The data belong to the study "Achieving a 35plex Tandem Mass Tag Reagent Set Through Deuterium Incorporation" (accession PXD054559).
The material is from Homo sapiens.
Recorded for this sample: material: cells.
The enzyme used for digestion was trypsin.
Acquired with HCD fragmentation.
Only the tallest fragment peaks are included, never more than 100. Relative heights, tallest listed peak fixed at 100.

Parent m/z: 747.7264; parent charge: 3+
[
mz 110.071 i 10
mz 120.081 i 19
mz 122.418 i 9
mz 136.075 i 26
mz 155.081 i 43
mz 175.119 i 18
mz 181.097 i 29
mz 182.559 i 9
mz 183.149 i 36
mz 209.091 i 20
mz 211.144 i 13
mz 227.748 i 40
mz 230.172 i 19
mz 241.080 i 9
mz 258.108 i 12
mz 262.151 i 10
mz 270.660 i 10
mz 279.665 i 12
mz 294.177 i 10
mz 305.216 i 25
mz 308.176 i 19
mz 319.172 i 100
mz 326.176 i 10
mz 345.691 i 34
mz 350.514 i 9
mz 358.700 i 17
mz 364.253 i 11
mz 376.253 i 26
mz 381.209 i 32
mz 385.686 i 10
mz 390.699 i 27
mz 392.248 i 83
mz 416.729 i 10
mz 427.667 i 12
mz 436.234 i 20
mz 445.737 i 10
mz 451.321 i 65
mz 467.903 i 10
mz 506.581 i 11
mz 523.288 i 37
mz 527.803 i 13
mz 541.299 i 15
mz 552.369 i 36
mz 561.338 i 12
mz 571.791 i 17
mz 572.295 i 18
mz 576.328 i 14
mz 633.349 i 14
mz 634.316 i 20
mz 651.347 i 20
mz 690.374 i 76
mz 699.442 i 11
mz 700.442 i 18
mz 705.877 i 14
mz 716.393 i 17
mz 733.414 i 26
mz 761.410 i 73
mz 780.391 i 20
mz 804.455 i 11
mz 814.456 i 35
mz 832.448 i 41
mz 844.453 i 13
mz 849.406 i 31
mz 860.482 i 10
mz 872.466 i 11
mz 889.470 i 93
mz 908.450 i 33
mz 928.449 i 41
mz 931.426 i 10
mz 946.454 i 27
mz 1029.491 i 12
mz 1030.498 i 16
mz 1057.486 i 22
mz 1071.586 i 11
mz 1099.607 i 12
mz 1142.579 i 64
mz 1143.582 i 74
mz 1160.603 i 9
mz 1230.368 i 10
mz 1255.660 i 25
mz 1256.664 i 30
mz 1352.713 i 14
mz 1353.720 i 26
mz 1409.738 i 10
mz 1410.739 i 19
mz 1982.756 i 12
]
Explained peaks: y1 = 175.12, y4-NH3++ = 209.09, y2 = 262.15, intact tag = 305.22, y3 = 319.17, a1 = 364.25, b1 = 392.25, y11++ = 571.79, y11++ iso1 = 572.30, b3 = 576.33, b4 = 633.35, y6 = 634.32, b5 = 690.37, a6 = 733.41, b6 = 761.41, a7 = 804.46, b7 = 832.45, y8 = 849.41, b8 = 889.47, y9-H2O = 928.45, y9 = 946.45, y10 = 1029.49, b10 = 1099.61, y11 = 1142.58, y11 iso1 = 1143.58, y12 = 1255.66, y12 iso1 = 1256.66, y13 = 1352.71, y14 = 1409.74
Shortlist: {"[TMTpro]-SPSGGAAGPLLT[Dehydrated]PSQSLDGSR": "80%", "[TMTpro]-SPSGGAAGPLLTPS[Dehydrated]QSLDGSR": "5%", "another sequence or form": "15%"}
Protein's organism: Homo sapiens | Precursor neutral mass: 2240.157 Da